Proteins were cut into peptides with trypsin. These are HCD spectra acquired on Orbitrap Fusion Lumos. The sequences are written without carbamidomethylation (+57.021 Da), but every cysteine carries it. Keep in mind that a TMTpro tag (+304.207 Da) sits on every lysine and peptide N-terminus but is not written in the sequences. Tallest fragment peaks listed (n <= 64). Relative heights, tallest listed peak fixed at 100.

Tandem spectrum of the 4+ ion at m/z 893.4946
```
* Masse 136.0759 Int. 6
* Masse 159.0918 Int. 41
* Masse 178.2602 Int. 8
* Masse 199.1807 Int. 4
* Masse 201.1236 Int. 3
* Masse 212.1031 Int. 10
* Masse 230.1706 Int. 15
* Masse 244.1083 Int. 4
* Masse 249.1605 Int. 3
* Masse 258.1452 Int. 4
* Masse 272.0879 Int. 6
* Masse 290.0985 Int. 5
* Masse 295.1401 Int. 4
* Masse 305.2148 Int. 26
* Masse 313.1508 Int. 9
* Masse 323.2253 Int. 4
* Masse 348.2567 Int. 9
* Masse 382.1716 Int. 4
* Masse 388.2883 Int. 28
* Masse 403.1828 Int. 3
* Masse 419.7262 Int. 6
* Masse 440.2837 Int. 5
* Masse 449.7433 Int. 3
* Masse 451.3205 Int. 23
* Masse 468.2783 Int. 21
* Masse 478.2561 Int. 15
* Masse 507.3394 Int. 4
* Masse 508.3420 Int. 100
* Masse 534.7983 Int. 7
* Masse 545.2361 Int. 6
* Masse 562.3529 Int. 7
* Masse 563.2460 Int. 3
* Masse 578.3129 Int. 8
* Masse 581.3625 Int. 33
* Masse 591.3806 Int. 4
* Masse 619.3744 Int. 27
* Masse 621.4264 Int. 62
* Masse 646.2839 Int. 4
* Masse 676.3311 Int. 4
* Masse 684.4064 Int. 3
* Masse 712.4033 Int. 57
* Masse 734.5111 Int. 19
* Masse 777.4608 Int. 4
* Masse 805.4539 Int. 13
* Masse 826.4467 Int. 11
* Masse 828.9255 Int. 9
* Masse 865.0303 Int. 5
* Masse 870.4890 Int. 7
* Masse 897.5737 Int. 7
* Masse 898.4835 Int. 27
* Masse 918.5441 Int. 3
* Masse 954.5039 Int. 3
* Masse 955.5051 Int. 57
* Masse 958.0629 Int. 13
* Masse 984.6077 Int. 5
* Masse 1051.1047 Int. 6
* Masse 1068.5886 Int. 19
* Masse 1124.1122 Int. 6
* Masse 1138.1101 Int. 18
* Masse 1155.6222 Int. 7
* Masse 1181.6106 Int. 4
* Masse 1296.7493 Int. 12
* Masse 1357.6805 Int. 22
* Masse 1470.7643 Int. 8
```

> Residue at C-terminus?
Lysine, written K.

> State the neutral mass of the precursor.
From (m/z − 1.00728) × 4 we get 3569.949 Da.

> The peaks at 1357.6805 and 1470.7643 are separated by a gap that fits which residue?
The separation is 113.0838, consistent with leucine or isoleucine (L/I) at residue mass 113.0841.

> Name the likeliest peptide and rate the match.
YLMWGLSSDLWGEKPNTSYIIGK
Match confidence: 99%

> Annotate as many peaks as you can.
{"451.3205": "y1", "508.3420": "y2", "621.4264": "y3", "734.5111": "y4", "897.5737": "y5", "984.6077": "y6", "1296.7493": "y9", "865.0303": "y10++", "958.0629": "y12++", "1051.1047": "y13++", "468.2783": "b1", "581.3625": "b2", "712.4033": "b3", "898.4835": "b4", "955.5051": "b5", "1068.5886": "b6", "1155.6222": "b7", "1357.6805": "b9", "1470.7643": "b10", "1138.1101": "b14++", "440.2837": "a1", "684.4064": "a3", "870.4890": "a4", "201.1236": "LS internal", "212.1031": "PN internal", "244.1083": "WG internal", "258.1452": "GLS internal", "272.0879": "SSD-H2O internal", "290.0985": "SSD internal", "295.1401": "PNT-H2O internal", "313.1508": "PNT internal", "403.1828": "LSSD internal", "562.3529": "EK internal", "563.2460": "PNTSY internal", "619.3744": "GEK internal", "676.3311": "PNTSYI internal", "805.4539": "WGEK internal", "136.0759": "Imm-Y", "159.0918": "Imm-W", "305.2148": "intact tag"}

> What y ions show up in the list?
y1, y2, y3, y4, y5, y6, y9, y10, y12 and y13.

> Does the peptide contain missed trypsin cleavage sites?
No site was missed.

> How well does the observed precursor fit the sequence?
The expected m/z is 893.4926, making the error +2.2 ppm.

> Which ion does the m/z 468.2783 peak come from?
The peak at m/z 468.2783 is b1: the first residue (Y), charge 1+.